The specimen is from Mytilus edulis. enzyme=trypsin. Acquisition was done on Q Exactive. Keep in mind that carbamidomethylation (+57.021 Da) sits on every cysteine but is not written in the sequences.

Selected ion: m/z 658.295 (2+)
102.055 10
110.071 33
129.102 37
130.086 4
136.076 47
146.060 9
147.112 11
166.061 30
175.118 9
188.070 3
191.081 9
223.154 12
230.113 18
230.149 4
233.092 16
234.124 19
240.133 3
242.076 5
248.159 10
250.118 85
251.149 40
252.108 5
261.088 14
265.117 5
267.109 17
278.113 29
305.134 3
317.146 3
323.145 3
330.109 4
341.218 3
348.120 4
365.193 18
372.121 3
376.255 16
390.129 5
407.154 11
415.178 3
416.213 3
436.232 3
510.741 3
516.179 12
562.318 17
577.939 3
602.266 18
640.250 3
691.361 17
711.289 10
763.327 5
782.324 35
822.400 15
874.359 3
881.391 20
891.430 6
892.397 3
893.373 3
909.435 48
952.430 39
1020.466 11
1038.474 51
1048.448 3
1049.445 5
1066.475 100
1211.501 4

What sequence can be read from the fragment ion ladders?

Taking the precursor at m/z 658.295 with its charge of 2+, we get a neutral mass of 1314.575 Da.

Reading from the C-terminal end, the y series starts at water plus a proton (19.018):
y1 147.112: +128.094 = K
y2 248.159: +101.047 = T
y3 376.255: +128.096 = K
y? 562.318: +186.063 = a gap, perhaps W, or A + D, or E + G
y? 691.361: +129.043 = E
y? 822.400: +131.039 = M
y? 909.435: +87.035 = S
y? 1038.474: +129.039 = E
MH+ - last y ion: 277.11 = a gap, perhaps N + Y

b-ion series, N-terminus onward, starting at 1.007 (a proton):
b2 278.113: +277.106 = a gap, perhaps N + Y
b3 407.154: +129.041 = E

So far the sequence reads [277.106]ESME[186.063]KTK, with masses in place of the unread parts.

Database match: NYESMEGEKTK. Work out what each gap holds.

The gap of 277.106 is NY, calculated 277.106.
The gap of 186.063 is GE, calculated 186.064.
Its calculated mass is 1314.576 Da, and the precursor gives 1314.575.

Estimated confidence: high
Matched peaks:
250.12	a2
1038.47	y9
909.44	y8
136.08	immonium Y
129.10	y1-H2O
278.11	b2
691.36	y6
562.32	y5
376.26	y3
822.40	y7
261.09	b2-NH3
147.11	y1
1020.47	y9-H2O
407.15	b3
102.06	immonium E
248.16	y2
390.13	b3-NH3
348.12	int ESM
230.15	y2-H2O
330.11	int ESM-H2O
130.09	y1-NH3
892.40	y8-NH3
416.21	int GEKT
Probably co-isolated: IHNAVAACSSMR (2+), giving y1 175.12, b2 251.15, b3 365.19, b4 436.23, y5 640.25, y6 711.29, y7 782.32, y8 881.39, y9 952.43, y10 1066.48